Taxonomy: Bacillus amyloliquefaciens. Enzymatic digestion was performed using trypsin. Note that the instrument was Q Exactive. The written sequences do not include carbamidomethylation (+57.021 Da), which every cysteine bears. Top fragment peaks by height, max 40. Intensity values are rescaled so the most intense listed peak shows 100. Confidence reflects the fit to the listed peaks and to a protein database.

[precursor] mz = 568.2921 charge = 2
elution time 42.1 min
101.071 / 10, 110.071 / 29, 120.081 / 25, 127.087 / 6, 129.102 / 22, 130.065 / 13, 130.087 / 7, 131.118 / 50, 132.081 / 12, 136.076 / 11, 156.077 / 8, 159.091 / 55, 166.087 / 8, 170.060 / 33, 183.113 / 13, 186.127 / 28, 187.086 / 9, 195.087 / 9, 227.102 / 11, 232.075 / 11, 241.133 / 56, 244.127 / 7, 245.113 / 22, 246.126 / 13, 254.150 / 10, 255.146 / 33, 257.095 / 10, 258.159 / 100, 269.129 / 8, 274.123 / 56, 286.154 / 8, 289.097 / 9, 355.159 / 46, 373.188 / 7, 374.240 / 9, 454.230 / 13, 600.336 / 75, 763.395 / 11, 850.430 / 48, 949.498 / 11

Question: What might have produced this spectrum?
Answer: WVSYPEQVK
Certainty: 0.99

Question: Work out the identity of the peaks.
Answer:
immonium Q 101.071
y1-H2O 129.102
y1-NH3 130.087
immonium Y 136.076
immonium W 159.091
a2 258.159
b2 286.154
int(PEQ) 355.159
b3 373.188
y3 374.240
int(PEQV) 454.230
y5 600.336
y6 763.395
y7 850.430
y8 949.498

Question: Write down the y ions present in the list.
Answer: y3, y5, y6, y7 and y8.